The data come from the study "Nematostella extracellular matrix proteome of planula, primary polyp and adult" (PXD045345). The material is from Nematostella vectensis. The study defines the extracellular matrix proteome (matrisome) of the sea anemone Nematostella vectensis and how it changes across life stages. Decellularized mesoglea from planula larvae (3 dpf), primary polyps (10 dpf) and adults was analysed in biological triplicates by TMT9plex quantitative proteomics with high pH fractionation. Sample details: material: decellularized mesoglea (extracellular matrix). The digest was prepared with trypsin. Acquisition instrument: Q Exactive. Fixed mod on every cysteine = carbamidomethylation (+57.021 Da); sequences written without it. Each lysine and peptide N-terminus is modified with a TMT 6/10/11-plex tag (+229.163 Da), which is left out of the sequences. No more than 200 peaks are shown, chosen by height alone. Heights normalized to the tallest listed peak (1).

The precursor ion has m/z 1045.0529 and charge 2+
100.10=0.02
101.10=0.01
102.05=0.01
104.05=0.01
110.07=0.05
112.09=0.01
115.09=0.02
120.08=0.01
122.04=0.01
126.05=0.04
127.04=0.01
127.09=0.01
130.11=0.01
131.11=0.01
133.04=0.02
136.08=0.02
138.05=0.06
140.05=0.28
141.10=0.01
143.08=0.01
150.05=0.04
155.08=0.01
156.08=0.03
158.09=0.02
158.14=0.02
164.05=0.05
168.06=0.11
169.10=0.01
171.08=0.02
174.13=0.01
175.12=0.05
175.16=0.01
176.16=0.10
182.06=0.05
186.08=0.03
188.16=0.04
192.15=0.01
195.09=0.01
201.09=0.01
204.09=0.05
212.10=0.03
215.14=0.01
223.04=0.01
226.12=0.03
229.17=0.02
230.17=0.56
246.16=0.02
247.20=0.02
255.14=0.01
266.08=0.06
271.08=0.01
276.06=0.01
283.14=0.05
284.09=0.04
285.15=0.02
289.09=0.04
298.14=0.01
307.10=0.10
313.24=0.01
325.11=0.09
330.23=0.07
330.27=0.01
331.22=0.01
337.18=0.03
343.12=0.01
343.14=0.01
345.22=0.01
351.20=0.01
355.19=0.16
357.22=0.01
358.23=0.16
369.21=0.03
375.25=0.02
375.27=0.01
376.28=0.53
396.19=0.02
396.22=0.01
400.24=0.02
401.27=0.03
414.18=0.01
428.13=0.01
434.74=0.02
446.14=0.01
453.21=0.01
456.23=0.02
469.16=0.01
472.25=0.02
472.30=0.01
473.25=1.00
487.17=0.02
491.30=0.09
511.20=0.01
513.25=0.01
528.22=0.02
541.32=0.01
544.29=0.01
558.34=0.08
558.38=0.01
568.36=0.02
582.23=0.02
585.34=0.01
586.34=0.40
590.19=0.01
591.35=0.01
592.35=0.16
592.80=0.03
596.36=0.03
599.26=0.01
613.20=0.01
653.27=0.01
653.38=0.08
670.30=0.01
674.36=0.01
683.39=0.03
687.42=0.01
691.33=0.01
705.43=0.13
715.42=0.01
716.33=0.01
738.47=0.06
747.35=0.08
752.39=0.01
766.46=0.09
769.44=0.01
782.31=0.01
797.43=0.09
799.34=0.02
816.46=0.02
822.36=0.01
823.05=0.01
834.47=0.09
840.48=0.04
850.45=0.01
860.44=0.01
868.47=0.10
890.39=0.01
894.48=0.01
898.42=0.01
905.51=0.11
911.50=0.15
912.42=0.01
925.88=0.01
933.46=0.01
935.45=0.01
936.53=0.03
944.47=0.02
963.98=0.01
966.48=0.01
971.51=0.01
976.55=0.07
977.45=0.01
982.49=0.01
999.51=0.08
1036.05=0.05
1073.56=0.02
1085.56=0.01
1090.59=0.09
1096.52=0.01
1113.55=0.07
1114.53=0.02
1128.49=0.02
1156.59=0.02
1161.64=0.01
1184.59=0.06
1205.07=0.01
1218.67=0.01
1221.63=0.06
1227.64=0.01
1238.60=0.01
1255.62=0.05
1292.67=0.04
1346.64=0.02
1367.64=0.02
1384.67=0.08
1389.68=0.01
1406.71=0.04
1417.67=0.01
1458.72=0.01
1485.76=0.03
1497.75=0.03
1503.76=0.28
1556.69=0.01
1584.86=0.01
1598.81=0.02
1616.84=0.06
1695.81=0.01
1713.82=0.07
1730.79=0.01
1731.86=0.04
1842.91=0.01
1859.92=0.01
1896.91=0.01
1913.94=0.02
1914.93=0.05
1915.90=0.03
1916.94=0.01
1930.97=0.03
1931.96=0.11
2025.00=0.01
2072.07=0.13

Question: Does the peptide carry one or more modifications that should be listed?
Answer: Negative.

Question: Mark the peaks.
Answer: 102.05 immonium E, 104.05 immonium M, 115.09 int AA-CO, 143.08 int AA, 201.09 int AE, 212.10 int PN, 215.14 int IT, 230.17 intact tag, 283.14 int PNA, 330.23 a1, 358.23 b1, 376.28 y1, 396.22 int LPNA, 414.18 int PNAM, 456.23 b2-NH3, 473.25 b2, 491.30 y2, 528.22 int PNAMN, 558.34 a3, 586.34 b3, 592.35 y3, 599.26 int PNAMNA, 683.39 b4, 687.42 y4-H2O, 705.43 y4, 752.39 y12 2+, 769.44 a5, 797.43 b5, 816.46 y5-H2O, 834.47 y5, 840.48 a6, 850.45 b6-H2O, 868.47 b6, 905.51 y6, 971.51 a7, 976.55 y7, 982.49 b7-NH3, 999.51 b7, 1036.05 prec-H2O 2+, 1073.56 y8-NH3, 1090.59 y8, 1096.52 b8-NH3, 1113.55 b8, 1156.59 a9, 1184.59 b9, 1221.63 y9, 1227.64 a10, 1238.60 b10-NH3, 1255.62 b10, 1292.67 y10, 1367.64 b11-NH3, 1384.67 b11, 1389.68 y11-NH3, 1406.71 y11, 1485.76 y12-H2O, 1497.75 b12, 1503.76 y12, 1598.81 b13, 1616.84 y13, 1695.81 b14-H2O, 1713.82 b14, 1731.86 y14

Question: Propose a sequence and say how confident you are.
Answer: QDLPNAMNAAEITDK
Assignment confidence: 99%
Alternative assignments: none

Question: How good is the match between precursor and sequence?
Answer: The calculated m/z comes out at 1045.0536, for an error of -0.7 ppm.

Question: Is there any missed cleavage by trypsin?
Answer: None were missed.

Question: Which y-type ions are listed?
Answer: y1, y2, y3, y4, y5, y6, y7, y8, y9, y10, y11, y12, y13 and y14.

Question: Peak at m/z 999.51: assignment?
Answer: You are looking at b7 at m/z 999.51, which corresponds to the first 7 residues (QDLPNAM), charge 1+.